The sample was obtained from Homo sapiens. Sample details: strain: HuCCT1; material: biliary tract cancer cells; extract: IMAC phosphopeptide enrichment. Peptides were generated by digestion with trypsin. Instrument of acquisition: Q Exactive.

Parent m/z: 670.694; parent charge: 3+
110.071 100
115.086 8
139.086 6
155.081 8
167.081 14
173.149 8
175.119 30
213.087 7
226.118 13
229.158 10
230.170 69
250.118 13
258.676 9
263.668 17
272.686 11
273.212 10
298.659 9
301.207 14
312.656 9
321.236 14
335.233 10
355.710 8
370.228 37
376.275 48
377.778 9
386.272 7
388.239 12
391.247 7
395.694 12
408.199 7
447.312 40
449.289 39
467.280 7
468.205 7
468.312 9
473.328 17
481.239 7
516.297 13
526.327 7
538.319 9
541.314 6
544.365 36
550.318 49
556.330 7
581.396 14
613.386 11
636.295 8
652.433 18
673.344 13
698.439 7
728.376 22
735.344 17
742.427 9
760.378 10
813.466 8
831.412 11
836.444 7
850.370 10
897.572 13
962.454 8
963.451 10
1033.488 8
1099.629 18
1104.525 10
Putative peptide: [TMT6plex]-RVIAIDSDAES[Phospho]PAK[TMT6plex]
Probability: 99%
Monoisotopic mass: 2009.0600 Da
Explained intensity: 41%
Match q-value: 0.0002
Source protein: Retinoblastoma-like protein 1 (RBL1, P28749)
Organism: Homo sapiens
Order not shown by the fragments: V2-A4, I5-D6, S7-D8, A9-S11
Matched peaks: 230.170 is intact tag, 550.318 is b8++, 376.275 is y1, 447.312 is y2, 449.289 is b6++, 544.365 is y3, 652.433 is b4-NH3, 1099.629 is b8, 581.396 is b3-NH3, 897.572 is b6, 613.386 is y4-H3PO4, 272.686 is y3++, 335.233 is b4++, 468.312 is b2-NH3, 742.427 is y5-H3PO4, 813.466 is y6-H3PO4, 386.272 is b1, 541.314 is b8-H2O++